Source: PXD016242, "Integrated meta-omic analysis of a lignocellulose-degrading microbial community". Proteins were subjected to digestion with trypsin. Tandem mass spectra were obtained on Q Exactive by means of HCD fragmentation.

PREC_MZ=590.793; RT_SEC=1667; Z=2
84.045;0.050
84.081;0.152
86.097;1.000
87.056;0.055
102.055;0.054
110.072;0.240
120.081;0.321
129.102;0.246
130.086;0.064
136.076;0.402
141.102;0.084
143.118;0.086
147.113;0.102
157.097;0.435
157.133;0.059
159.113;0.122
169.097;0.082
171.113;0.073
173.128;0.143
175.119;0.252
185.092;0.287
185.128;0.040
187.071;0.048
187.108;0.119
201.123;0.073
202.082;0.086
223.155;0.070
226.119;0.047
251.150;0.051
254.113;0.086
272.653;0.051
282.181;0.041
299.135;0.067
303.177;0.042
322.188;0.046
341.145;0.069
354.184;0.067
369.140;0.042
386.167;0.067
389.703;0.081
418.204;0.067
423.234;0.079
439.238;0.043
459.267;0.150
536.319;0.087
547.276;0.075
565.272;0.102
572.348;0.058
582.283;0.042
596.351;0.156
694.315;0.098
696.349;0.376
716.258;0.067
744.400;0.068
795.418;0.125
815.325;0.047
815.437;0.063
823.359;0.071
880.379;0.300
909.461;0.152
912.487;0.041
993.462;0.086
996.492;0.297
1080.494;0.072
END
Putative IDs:
1) SPSNVC[+57.0215]LTFR | 99%
Molecular formula: C50H81N15O16S; Monoisotopic mass: 1179.5706 Da; Matched intensity: 49%; Bond coverage: 9 of 9; Protein's organism: Coprothermobacter proteolyticus; Measured neutral mass: 1179.571 Da; Residues whose order the peaks leave open: none
Fragment ions:
m/z 86.10: immonium L/I
m/z 157.10: a2
m/z 696.35: y5
m/z 120.08: immonium F
m/z 996.49: y8
m/z 185.09: b2
m/z 175.12: y1
m/z 909.46: y7
m/z 795.42: y6
m/z 536.32: y4
m/z 202.08: int(SN)
m/z 254.11: b3-H2O
m/z 389.70: y6-NH3++
m/z 423.23: y3
m/z 547.28: y9++
m/z 299.14: int(PSN)
m/z 386.17: b4
m/z 87.06: immonium N
m/z 322.19: y2
m/z 369.14: b4-NH3
m/z 582.28: precursor-NH3++